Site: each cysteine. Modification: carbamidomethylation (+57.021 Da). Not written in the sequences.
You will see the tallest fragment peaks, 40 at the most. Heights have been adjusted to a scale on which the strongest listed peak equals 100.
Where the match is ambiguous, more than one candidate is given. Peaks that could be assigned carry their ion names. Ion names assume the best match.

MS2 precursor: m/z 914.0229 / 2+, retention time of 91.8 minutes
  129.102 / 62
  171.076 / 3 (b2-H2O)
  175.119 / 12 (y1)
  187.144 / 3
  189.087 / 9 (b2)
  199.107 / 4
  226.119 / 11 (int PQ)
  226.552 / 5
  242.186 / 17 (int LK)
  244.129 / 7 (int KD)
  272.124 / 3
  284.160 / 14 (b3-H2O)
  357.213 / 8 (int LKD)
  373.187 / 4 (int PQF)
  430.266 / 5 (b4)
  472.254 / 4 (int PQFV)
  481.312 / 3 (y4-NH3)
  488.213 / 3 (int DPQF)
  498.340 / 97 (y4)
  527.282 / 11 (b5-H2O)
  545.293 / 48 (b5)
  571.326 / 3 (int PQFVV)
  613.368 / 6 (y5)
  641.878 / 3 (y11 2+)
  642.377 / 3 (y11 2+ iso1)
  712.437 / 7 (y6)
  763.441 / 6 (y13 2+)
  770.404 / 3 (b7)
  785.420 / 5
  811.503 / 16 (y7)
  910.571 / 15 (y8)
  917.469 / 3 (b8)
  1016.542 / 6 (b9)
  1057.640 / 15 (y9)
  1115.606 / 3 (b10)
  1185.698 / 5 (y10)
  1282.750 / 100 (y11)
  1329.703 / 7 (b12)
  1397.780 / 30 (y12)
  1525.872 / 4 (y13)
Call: STLKDPQFVVVDPLLR, 99%
Modifications: none
Chemical formula: C84H139N21O24
Calculated mass: 1826.0302 Da
Precursor mass error: +0.6 ppm
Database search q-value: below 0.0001
Source protein: Fervidolysin (fls, Q93LQ6)
Protein positions: 595-610
Neutral mass: 1826.031 Da
Specificity: one end was not made by the enzyme
Order not shown by the fragments: S1-T2, P13-L15

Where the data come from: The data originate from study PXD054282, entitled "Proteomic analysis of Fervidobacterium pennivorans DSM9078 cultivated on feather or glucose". Organism of origin: Fervidobacterium pennivorans DSM 9078. Recorded for this sample: strain: DSM 9078; genome: CP003260. Proteolysis was carried out with trypsin. Instrument of acquisition: Orbitrap Exploris 480.